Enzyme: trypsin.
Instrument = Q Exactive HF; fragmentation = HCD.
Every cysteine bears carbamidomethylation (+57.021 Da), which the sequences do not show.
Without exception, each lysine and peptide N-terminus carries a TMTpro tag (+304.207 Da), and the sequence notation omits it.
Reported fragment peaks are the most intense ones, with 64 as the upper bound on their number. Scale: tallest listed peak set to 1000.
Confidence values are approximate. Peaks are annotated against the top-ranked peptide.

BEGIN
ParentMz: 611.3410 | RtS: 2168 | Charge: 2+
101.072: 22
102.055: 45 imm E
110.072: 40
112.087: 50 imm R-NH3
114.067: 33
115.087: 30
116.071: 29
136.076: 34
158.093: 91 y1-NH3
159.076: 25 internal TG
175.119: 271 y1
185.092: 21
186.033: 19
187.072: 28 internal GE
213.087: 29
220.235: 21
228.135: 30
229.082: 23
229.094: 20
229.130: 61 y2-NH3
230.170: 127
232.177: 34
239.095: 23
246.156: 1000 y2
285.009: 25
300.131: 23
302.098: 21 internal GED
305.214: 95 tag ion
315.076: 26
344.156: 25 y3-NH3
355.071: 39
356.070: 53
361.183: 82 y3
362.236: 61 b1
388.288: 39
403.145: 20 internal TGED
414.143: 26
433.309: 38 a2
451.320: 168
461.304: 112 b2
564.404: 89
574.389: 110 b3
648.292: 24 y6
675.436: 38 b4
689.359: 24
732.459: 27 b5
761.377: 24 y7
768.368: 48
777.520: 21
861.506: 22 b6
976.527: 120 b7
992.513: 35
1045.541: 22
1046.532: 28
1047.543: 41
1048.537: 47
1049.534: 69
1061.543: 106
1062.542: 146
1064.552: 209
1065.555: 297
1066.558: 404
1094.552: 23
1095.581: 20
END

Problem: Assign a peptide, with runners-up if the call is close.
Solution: GVLTGEDAR
Probability correct: 99%
Alternative assignments: none close

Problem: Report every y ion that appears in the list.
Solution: y1, y2, y3, y6 and y7.